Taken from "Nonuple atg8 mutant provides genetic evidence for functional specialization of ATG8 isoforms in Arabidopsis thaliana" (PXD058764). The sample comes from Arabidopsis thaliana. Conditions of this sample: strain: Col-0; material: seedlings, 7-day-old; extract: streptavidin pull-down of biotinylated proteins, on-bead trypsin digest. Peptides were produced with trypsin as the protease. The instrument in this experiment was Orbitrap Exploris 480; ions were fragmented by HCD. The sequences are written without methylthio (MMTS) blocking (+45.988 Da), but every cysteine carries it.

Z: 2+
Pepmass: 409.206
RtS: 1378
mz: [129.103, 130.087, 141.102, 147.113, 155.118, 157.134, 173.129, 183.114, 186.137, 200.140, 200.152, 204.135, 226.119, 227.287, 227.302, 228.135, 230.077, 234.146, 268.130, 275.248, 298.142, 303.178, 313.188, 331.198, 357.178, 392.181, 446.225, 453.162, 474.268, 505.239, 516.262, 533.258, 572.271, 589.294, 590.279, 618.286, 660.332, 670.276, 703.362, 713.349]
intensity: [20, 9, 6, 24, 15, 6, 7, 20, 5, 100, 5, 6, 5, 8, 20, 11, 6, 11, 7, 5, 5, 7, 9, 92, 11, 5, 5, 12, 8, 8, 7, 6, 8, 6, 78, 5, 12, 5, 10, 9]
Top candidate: NLGSDPSK (99%)
Modifications: none; Molecular formula: C33H56N10O14; Monoisotopic mass: 816.3977 Da; Share of listed intensity explained: 65%; Bonds covered: 7 of 7; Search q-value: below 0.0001; Stretches of unproven order: none
Marked peaks: 129.103 y1-H2O | 130.087 y1-NH3 | 147.113 y1 | 200.140 a2 | 228.135 b2 | 234.146 y2 | 268.130 b3-NH3 | 313.188 y3-H2O | 331.198 y3 | 446.225 y4 | 533.258 y5 | 572.271 y6-H2O | 590.279 y6 | 703.362 y7